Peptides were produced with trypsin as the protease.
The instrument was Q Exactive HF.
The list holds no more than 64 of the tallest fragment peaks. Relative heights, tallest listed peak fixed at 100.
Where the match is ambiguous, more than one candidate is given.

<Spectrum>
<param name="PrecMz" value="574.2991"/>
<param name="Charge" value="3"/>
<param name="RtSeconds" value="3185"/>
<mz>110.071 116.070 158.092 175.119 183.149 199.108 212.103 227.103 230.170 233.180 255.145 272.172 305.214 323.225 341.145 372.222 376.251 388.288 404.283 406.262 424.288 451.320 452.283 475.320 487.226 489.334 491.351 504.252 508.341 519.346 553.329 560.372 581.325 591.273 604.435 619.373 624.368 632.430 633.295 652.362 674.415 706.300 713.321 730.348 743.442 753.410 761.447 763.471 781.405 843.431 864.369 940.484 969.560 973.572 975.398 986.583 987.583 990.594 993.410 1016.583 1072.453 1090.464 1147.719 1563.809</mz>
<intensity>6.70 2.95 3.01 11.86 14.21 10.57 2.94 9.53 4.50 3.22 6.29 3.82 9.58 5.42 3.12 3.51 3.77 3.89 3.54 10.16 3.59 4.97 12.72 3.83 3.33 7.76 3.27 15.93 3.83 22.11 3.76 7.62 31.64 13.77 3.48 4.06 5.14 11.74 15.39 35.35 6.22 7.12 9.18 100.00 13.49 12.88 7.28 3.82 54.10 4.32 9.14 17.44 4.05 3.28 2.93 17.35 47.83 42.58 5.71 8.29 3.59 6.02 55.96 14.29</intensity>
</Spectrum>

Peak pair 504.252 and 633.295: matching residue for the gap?
The gap comes to 129.043. The residue that fits is glutamate (E), residue mass 129.043.

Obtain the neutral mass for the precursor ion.
Subtract 1.00728 from the m/z and multiply the result by 3: 1719.875 Da.

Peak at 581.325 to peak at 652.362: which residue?
The two peaks differ by 71.037; this matches alanine (A), residue mass 71.037.

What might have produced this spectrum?
[TMTpro]-FEAEPLPENTNR, probability 99%

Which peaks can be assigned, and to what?
y6 at 730.348, b4 at 781.405, b3 at 652.362, b2 at 581.325, y8 at 940.484, y4 at 504.252, y5 at 633.295, a4 at 753.410, b1 at 452.283, y1 at 175.119, int. EP-CO at 199.108, intact tag at 305.214, int. EP at 227.103, y6-NH3 at 713.321, a3 at 624.368, y7 at 843.431, a2 at 553.329, a1 at 424.288, y4-NH3 at 487.226, int. PEN at 341.145, y1-NH3 at 158.092

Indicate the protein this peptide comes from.
Phosphatidylinositol 4-kinase type 2-alpha (Pi4k2a, Q99M64), residues 276 to 287.

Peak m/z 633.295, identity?
For m/z 633.295, the assignment is y5: the last 5 residues (ENTNR), charge 1+.

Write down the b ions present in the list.
b1, b2, b3 and b4.

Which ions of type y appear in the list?
y1, y4, y5, y6, y7 and y8.